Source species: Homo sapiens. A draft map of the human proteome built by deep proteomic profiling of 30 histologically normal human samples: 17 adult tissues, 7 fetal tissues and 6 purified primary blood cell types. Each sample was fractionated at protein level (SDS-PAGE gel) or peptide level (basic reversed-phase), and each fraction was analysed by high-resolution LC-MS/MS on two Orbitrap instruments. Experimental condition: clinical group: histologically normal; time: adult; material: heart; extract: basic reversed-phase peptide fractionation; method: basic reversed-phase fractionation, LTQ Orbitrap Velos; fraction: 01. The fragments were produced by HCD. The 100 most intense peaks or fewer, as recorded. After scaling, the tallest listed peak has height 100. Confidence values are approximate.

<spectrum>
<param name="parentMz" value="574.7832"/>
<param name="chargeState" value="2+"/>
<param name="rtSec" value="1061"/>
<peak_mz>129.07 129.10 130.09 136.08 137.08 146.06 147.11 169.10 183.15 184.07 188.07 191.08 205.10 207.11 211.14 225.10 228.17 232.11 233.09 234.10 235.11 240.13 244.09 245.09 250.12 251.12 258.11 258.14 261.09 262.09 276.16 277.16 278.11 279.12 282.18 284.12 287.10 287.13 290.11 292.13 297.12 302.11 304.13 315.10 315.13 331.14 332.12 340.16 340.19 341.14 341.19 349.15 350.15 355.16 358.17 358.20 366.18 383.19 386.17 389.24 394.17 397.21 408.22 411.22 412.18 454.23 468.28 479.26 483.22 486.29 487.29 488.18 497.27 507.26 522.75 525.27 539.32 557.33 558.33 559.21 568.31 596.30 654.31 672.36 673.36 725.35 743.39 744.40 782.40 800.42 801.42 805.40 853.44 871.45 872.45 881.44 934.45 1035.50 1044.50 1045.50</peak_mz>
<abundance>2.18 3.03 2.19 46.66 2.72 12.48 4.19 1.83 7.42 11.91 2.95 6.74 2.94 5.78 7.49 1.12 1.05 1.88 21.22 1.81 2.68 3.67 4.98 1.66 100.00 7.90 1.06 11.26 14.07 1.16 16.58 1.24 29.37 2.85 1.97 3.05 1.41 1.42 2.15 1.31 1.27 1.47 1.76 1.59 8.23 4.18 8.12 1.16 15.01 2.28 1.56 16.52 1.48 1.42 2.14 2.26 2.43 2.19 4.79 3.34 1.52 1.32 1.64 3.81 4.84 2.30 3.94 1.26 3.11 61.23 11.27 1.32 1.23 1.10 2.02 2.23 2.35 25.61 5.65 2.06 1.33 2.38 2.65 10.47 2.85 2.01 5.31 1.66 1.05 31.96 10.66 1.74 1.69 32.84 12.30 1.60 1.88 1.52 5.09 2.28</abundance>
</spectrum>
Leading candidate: NYAGADAPIEK (very strong, 99%)
Mods: none
Monoisotopic mass: 1147.5510 Da
Precursor error: +0.8 ppm
Explained intensity: 80%
Observed mass: 1147.552 Da
Residues whose order the peaks leave open: N1-Y2
Ions assigned:
| m/z | ion |
|---|---|
| 129.07 | int AG |
| 129.10 | y1-H2O |
| 130.09 | y1-NH3 |
| 136.08 | immonium Y |
| 137.08 | immonium Y iso1 |
| 147.11 | y1 |
| 169.10 | int AP |
| 183.15 | int PI-CO |
| 207.11 | int YA-CO |
| 211.14 | int PI |
| 235.11 | int YA |
| 244.09 | int GAD |
| 250.12 | a2 |
| 251.12 | a2 iso1 |
| 258.11 | int ADA |
| 258.14 | y2-H2O |
| 261.09 | b2-NH3 |
| 262.09 | b2-NH3 iso1 |
| 276.16 | y2 |
| 277.16 | y2 iso1 |
| 278.11 | b2 |
| 279.12 | b2 iso1 |
| 282.18 | int API |
| 284.12 | int DAP |
| 292.13 | int YAG |
| 315.13 | int AGAD |
| 331.14 | b3-H2O |
| 332.12 | b3-NH3 |
| 340.19 | int PIE |
| 341.19 | int PIE iso1 |
| 349.15 | b3 |
| 350.15 | b3 iso1 |
| 355.16 | int ADAP |
| 389.24 | y3 |
| 397.21 | int DAPI |
| 411.22 | int APIE |
| 468.28 | y4-H2O |
| 486.29 | y4 |
| 487.29 | y4 iso1 |
| 539.32 | y5-H2O |
| 557.33 | y5 |
| 558.33 | y5 iso1 |
| 672.36 | y6 |
| 673.36 | y6 iso1 |
| 743.39 | y7 |
| 744.40 | y7 iso1 |
| 782.40 | y8-H2O |
| 800.42 | y8 |
| 801.42 | y8 iso1 |
| 853.44 | y9-H2O |
| 871.45 | y9 |
| 872.45 | y9 iso1 |